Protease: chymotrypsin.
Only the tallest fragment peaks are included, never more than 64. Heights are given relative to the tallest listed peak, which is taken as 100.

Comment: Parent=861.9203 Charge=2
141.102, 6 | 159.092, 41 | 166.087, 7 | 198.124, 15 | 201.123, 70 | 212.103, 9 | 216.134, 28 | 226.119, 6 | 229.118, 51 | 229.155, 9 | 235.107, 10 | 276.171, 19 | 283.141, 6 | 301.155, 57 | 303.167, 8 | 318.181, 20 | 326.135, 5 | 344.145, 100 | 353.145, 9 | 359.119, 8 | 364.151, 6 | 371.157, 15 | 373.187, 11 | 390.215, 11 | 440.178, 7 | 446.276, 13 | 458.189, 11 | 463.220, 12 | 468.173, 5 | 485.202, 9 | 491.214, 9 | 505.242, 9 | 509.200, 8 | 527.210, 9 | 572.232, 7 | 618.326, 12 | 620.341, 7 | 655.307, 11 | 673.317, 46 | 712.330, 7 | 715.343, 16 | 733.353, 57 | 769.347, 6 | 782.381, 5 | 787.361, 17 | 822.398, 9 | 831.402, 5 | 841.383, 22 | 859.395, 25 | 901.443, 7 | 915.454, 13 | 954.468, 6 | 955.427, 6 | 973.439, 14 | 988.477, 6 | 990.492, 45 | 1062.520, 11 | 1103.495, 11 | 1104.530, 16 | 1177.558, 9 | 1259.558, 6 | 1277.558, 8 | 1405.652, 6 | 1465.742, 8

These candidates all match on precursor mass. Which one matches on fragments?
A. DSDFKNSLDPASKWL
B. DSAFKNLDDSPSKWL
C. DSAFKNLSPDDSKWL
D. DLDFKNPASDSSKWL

Candidate D.

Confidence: confident, 99%
Peak assignments: 344.145 is b3, 201.123 is a2, 733.353 is b6, 229.118 is b2, 990.492 is y9, 159.092 is imm. W, 216.134 is SK internal, 318.181 is y2, 276.171 is FK internal, 787.361 is b14-18^2, 715.343 is b6-18, 1104.530 is y10, 371.157 is PASD internal, 198.124 is SK-18 internal, 446.276 is y3, 463.220 is a4, 1103.495 is b10, 390.215 is FKN internal, 458.189 is PASDS internal, 212.103 is NP internal, 822.398 is y7, 505.242 is DFKN internal, 491.214 is b4, 303.167 is SSK internal, 1277.558 is b12, 901.443 is b8, 620.341 is y5, 1405.652 is b13, 283.141 is NPA internal, 1259.558 is b12-18, 988.477 is b9, 326.135 is b3-18